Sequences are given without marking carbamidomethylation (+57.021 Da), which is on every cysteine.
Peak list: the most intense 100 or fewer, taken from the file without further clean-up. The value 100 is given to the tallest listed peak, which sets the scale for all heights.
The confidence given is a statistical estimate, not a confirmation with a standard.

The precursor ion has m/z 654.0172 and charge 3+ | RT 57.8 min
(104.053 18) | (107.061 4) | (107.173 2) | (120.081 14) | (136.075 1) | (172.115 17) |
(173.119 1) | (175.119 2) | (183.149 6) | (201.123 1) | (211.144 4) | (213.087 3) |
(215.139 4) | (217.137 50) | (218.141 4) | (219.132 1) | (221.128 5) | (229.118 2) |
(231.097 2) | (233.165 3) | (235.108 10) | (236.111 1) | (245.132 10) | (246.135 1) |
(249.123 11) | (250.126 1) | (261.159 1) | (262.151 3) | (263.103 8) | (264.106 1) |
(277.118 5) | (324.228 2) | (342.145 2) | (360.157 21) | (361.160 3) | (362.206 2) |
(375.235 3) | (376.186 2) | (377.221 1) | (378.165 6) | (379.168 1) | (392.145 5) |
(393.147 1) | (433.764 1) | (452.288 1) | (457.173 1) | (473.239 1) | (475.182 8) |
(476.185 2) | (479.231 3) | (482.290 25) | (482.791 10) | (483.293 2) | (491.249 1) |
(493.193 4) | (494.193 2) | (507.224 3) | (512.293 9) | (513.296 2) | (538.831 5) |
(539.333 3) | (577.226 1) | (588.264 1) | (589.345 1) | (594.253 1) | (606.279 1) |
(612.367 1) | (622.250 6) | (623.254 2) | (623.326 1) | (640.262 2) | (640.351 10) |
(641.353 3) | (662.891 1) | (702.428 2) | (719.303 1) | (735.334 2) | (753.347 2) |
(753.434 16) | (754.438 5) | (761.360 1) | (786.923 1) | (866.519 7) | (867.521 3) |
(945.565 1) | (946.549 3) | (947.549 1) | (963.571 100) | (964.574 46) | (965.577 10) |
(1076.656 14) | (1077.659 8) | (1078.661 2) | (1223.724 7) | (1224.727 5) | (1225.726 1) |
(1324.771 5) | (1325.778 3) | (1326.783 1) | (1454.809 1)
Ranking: {"MLDFETFLPILQHISR": 0.99}
Modified residues: none
Mass error: +0.5 ppm
Matched intensity: 90%
Backbone bonds with an ion: 14 of 15
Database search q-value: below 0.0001
Species: Homo sapiens
Observed mass: 1959.030 Da
Order taken from the database: M1-L2
Peak labels: imm. M = 104.053 | imm. F = 120.081 | y1 = 175.119 | LP-CO internal = 183.149 | IS internal = 201.123 | LP internal = 211.144 | ET-H2O internal = 213.087 | a2 = 217.137 | a2 iso1 = 218.141 | TF-CO internal = 221.128 | LD internal = 229.118 | ET internal = 231.097 | FL-CO internal = 233.165 | DF-CO internal = 235.108 | DF-CO internal iso1 = 236.111 | b2 = 245.132 | b2 iso1 = 246.135 | TF internal = 249.123 | TF internal iso1 = 250.126 | FL internal = 261.159 | y2 = 262.151 | DF internal = 263.103 | DF internal iso1 = 264.106 | FE internal = 277.118 | LPI internal = 324.228 | b3-H2O = 342.145 | b3 = 360.157 | b3 iso1 = 361.160 | TFL internal = 362.206 | y3 = 375.235 | LDF internal = 376.186 | y6++ = 377.221 | FET internal = 378.165 | FET internal iso1 = 379.168 | DFE internal = 392.145 | DFE internal iso1 = 393.147 | y7++ = 433.764 | PILQ internal = 452.288 | a4 = 479.231 | y8++ = 482.290 | y8++ iso1 = 482.791 | y8++ iso2 = 483.293 | ETFL internal = 491.249 | DFET internal = 493.193 | DFET internal iso1 = 494.193 | b4 = 507.224 | y4 = 512.293 | y4 iso1 = 513.296 | y9++ = 538.831 | y9++ iso1 = 539.333 | PILQH internal = 589.345 | y10++ = 612.367 | y5-NH3 = 623.326 | y5 = 640.351 | y5 iso1 = 641.353 | y11++ = 662.891 | PILQHI internal = 702.428 | b6-H2O = 719.303 | y6 = 753.434 | y6 iso1 = 754.438 | y7 = 866.519 | y7 iso1 = 867.521 | y8-H2O = 945.565 | y8-NH3 = 946.549 | y8-NH3 iso1 = 947.549 | y8 = 963.571 | y8 iso1 = 964.574 | y8 iso2 = 965.577 | y9 = 1076.656 | y9 iso1 = 1077.659 | y9 iso2 = 1078.661 | y10 = 1223.724 | y10 iso1 = 1224.727 | y10 iso2 = 1225.726 | y11 = 1324.771 | y11 iso1 = 1325.778 | y11 iso2 = 1326.783

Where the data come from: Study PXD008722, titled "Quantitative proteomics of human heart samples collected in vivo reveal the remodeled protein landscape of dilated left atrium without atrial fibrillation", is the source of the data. Organism(s): Homo sapiens. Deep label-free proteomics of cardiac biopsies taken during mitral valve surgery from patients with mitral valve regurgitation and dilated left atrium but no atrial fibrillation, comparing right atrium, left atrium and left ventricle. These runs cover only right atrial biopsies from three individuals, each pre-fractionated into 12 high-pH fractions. Sample conditions: material: right atrium biopsy; clinical group: mitral valve regurgitation; fraction: 5. The protease used was trypsin. Note that the data were acquired on Q Exactive with HCD fragmentation.